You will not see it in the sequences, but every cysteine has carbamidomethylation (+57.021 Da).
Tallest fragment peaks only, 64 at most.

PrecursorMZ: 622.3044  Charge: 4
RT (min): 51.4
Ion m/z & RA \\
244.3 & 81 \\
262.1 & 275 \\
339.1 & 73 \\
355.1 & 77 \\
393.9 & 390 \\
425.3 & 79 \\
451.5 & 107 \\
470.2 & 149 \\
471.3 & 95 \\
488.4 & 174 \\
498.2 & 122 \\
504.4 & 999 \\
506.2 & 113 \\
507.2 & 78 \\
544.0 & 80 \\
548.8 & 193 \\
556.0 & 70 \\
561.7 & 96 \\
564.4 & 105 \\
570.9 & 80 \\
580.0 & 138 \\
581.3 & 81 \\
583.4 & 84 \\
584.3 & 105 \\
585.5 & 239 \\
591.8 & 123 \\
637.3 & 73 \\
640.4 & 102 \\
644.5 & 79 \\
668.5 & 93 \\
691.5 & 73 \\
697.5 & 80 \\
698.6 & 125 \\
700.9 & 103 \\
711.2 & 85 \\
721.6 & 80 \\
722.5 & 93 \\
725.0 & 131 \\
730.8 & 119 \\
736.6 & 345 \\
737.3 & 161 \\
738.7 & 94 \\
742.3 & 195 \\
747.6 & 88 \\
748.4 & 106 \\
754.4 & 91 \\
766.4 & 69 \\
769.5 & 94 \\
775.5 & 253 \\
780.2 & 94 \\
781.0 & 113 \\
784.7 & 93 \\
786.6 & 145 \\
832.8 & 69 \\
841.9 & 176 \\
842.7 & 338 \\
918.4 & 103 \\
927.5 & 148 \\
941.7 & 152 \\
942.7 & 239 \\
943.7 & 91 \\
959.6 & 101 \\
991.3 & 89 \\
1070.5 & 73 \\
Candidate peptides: {"EVEKNDEDQKIEQDGIKPEDK": "99%"}
Molecular formula: C103H168N28O43
Monoisotopic mass: 2485.1820 Da
Cleavages seen: 7 of 20
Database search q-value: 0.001
Species: Bos taurus
Measured neutral mass: 2485.188 Da
Order not fixed by the main ion series: E1-D8, K10-I11, E12-Q13, G15-K17, P18-E19, D20-K21
Identified fragments:
- 262.1: y2
- 393.9: y7++
- 451.5: y8++
- 488.4: y4
- 504.4: y13-H2O+++ or y13-NH3+++
- 580.0: y10++
- 583.4: b5-NH3
- 691.5: y12-H2O++
- 697.5: b6-H2O
- 700.9: y12++
- 736.6: b19-H2O+++
- 769.5: y7-NH3
- 784.7: b13-H2O++
- 786.6: y7
- 959.6: b8
- 1070.5: b9-NH3

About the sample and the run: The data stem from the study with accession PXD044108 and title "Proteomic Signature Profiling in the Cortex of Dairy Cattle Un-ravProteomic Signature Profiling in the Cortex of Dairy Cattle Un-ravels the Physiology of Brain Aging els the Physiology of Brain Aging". Material from Bos taurus was analysed. Recorded for this sample: material: brain cortex; health: healthy; treatment: adult (7-12 years). The protease here was trypsin. Setup: LTQ Orbitrap, CID. Fragment masses are of low resolution, good to about 0.5 m/z.